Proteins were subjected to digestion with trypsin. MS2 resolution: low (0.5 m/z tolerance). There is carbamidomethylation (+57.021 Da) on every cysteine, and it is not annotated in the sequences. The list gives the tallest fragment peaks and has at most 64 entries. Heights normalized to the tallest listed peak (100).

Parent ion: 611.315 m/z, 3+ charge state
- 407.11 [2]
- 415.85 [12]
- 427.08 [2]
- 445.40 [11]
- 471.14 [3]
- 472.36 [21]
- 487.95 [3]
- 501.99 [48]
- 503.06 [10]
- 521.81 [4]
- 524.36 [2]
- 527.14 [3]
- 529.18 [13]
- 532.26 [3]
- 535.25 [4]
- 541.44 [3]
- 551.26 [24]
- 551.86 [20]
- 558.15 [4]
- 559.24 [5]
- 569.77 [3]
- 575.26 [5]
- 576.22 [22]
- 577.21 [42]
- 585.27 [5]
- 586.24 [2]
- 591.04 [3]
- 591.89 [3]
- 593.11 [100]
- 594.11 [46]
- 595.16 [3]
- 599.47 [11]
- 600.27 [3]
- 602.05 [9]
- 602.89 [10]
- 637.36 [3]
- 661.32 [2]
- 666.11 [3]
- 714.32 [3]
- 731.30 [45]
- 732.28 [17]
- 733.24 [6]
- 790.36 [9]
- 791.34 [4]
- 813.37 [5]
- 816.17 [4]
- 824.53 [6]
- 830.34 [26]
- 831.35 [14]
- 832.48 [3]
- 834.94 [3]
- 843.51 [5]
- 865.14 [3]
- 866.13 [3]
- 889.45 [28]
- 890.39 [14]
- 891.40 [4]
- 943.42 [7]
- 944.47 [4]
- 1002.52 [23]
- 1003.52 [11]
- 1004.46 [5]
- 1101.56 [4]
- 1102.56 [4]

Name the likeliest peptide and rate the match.
1. IAALYEEVLVNDPEEK, probability 99%

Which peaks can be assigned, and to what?
415.85 -> y7^2, 445.40 -> b8^2, 472.36 -> y8^2, 501.99 -> b9^2, 521.81 -> y9^2, 532.26 -> b5, 551.26 -> b10^2, 577.21 -> y10-H2O^2, 599.47 -> b11-H2O^2, 661.32 -> b6, 731.30 -> y6, 790.36 -> b7, 791.34 -> b7+i, 813.37 -> y7-NH3, 824.53 -> y14^2, 830.34 -> y7, 831.35 -> y7+i, 843.51 -> b15^2, 889.45 -> b8, 890.39 -> b8+i, 943.42 -> y8, 944.47 -> y8+i, 1002.52 -> b9, 1003.52 -> b9+i, 1101.56 -> b10, 1102.56 -> b10+i